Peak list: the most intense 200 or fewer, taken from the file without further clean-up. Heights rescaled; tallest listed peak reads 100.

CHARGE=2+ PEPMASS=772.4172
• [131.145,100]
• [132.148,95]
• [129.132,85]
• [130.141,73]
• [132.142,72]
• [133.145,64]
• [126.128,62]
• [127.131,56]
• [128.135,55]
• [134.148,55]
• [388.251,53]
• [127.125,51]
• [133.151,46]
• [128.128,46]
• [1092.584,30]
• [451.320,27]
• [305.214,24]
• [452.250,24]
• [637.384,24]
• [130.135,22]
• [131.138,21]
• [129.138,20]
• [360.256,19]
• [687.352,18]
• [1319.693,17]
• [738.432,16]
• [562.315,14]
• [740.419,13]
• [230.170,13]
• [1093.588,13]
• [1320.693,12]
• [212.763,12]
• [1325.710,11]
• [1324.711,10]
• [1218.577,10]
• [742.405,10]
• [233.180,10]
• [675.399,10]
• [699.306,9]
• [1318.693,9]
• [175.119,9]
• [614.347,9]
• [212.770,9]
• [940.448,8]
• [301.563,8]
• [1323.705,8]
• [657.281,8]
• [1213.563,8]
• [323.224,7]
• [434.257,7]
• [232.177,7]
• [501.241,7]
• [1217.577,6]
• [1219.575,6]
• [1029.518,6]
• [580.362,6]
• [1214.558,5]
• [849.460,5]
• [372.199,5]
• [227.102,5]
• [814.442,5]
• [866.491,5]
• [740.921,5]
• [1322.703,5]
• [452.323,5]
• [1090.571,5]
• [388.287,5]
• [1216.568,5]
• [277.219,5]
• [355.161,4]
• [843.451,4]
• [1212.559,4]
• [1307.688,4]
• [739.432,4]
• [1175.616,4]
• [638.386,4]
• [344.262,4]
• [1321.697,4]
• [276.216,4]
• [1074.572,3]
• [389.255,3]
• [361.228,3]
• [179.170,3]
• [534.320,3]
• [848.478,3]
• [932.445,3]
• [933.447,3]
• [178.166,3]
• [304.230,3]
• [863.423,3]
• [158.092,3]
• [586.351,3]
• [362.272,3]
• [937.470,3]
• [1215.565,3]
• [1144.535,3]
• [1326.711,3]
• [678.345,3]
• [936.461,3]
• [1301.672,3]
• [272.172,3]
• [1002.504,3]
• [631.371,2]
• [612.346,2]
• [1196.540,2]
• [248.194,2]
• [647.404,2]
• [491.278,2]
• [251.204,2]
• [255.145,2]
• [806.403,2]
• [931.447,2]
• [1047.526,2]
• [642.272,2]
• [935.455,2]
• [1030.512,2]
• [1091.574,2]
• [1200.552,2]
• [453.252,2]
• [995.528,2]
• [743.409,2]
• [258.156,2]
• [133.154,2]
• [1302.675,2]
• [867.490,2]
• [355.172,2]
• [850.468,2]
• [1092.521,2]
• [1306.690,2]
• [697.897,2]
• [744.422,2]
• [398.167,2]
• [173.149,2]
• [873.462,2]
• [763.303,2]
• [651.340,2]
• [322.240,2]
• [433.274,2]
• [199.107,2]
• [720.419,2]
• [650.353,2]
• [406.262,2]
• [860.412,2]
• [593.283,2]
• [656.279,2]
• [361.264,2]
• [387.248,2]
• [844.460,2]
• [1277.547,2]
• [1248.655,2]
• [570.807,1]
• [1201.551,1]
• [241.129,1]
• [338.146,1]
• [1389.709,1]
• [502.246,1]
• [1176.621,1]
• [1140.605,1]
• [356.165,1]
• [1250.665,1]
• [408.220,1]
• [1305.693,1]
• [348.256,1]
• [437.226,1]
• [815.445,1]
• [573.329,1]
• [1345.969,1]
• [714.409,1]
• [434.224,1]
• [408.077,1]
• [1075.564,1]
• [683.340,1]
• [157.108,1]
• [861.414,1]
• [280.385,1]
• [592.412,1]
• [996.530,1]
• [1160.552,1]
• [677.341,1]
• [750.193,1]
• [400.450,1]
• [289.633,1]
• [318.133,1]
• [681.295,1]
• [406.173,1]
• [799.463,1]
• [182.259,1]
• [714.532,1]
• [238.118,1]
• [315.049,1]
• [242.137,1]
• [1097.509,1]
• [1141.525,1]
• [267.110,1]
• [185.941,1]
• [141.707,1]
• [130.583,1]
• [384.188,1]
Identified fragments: 451.320: y1, 580.362: y2, 637.384: y3, 738.432: y4, 866.491: y5, 995.528: y6, 1092.584: y7, 452.250: b1, 678.345: b3, 806.403: b4, 720.419: y4-H2O, 848.478: y5-H2O, 849.460: y5-NH3, 1074.572: y7-H2O, 614.347: b3-CH4SO, 742.405: b4-CH4SO, 843.451: b5-CH4SO, 1029.518: b7-CH4SO, 650.353: a3, 740.419: parent-CH4SO^2, 355.161: internal-PEQ, 642.272: internal-PEQTGE, 305.214: intact tag, 126.128: tag reporter, 127.125: tag reporter, 127.131: tag reporter, 128.128: tag reporter, 128.135: tag reporter, 129.132: tag reporter, 129.138: tag reporter, 130.135: tag reporter, 130.141: tag reporter, 131.138: tag reporter, 131.145: tag reporter, 132.142: tag reporter, 132.148: tag reporter, 133.145: tag reporter, 133.151: tag reporter, 133.154: tag reporter, 134.148: tag reporter, 356.165: internal-PEQ iso1, 452.323: y1 iso1, 453.252: b1 iso1, 638.386: y3 iso1, 739.432: y4 iso1, 740.921: parent-CH4SO^2 iso1, 743.409: b4-CH4SO iso1, 844.460: b5-CH4SO iso1, 850.468: y5-NH3 iso1, 867.490: y5 iso1, 996.530: y6 iso1, 1093.588: y7 iso1
Proposed sequence: [TMTpro]-M[Oxidation]PEQTGEK[TMTpro]
Match confidence: 99%
Chemical formula: C53[13C]14H112N12[15N]4O22S
Theoretical neutral mass: 1542.8209 Da
Precursor error: -0.7 ppm
Backbone bonds with an ion: 7 of 7
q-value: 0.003
Measured neutral mass: 1542.820 Da
Residues whose order the peaks leave open: none

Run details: Organism(s): Rattus norvegicus. Sample details: material: whole brain. enzyme=trypsin. Spectra were recorded on Orbitrap Fusion using HCD fragmentation.